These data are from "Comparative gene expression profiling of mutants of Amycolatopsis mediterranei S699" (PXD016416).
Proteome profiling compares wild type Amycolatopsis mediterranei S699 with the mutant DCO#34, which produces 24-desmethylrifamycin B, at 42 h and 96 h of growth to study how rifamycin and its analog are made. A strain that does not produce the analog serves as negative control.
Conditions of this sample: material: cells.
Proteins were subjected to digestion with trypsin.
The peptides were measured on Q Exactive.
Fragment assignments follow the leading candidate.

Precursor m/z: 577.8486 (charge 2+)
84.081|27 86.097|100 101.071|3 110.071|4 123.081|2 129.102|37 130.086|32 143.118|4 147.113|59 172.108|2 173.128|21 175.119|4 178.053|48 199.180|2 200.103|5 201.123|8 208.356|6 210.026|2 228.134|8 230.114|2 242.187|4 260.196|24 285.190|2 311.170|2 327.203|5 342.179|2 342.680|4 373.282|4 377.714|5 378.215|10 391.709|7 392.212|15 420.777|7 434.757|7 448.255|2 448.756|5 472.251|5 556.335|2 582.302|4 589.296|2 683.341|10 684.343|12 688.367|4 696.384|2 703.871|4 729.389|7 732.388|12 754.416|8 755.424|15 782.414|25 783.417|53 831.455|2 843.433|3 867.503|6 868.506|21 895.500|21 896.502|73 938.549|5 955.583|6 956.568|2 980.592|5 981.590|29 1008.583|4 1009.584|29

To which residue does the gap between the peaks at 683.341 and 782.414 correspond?
The spacing comes out at 99.073. That corresponds to valine (V), residue mass 99.068.

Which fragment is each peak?
y1 +K 147.113, y2 +I 260.196, y3 +L 373.282, b2 +TV 201.123, b4 +DR 472.251, b6 +PN 683.341, b6^2+ 342.179, b7 +V 782.414, b7^2+ 391.709, b8 +L 895.500, b8^2+ 448.255, b9 +I 1008.583, y1-H2O 129.102, y1-NH3 130.086, y2-H2O 242.187, y5-NH3^2+ 285.190, a2 173.128, a7 754.416, a8 867.503, a9 980.592, internal PNV 311.170, internal NVL 327.203, imm. K-NH3 84.081, imm. L/I 86.097

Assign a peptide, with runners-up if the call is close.
TVDRPNVLIK (prob. 99%)

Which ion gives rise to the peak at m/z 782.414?
m/z 782.414, ion b7, the first 7 residues (TVDRPNV), charge 1+.